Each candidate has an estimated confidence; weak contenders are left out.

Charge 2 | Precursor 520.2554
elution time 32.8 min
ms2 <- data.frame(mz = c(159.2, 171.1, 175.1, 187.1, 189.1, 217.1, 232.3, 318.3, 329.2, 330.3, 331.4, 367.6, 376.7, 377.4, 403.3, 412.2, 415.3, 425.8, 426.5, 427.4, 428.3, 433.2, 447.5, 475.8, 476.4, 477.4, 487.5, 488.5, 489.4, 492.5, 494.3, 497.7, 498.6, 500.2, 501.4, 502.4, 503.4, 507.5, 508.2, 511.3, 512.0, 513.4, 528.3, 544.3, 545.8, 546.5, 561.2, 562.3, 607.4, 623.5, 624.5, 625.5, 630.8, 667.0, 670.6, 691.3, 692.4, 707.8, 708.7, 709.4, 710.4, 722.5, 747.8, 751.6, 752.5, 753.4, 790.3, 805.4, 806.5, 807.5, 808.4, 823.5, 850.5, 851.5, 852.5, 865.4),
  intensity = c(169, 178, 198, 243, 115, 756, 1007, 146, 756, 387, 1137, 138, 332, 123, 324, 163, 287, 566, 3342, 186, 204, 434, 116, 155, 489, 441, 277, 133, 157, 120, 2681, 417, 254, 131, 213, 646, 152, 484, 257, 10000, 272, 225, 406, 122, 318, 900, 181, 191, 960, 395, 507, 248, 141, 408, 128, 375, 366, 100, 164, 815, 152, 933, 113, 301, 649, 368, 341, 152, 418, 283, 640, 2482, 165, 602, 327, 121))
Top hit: TDTDLYVGR
Estimated confidence: confident, 99%
Other candidates: none in contention
Modifications: none | Calculated mass: 1038.4982 Da | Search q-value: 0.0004 | Observed mass: 1038.496 Da
What each peak is: 217.1 b2 | 232.3 y2 | 331.4 y3 | 433.2 b4 | 494.3 y4 | 511.3 precursor-H2O++ | 528.3 b5-H2O | 546.5 b5 | 607.4 y5 | 691.3 b6-H2O | 709.4 b6 | 710.4 b6 iso1 | 722.5 y6 | 806.5 y7-NH3 | 807.5 y7-NH3 iso1 | 808.4 b7 | 823.5 y7

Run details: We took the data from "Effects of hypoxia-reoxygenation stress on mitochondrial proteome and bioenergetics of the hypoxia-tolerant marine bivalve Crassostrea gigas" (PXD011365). The sample derives from Magallana gigas. The study asks how hypoxia-reoxygenation stress changes mitochondrial function and the mitochondrial proteome and phosphoproteome of the hypoxia-tolerant Pacific oyster. Gill mitochondria from oysters exposed to normoxia (control), 24 h hypoxia, or hypoxia followed by 1 h reoxygenation were analysed. Total mitochondrial proteome (n=3 per condition) and phosphoprotein-enriched fractions (n=5 per condition) were measured. Sample conditions: material: gill mitochondria. The protease used was trypsin. Fragmentation = CID. Expect fragment mass errors of up to 0.5 m/z.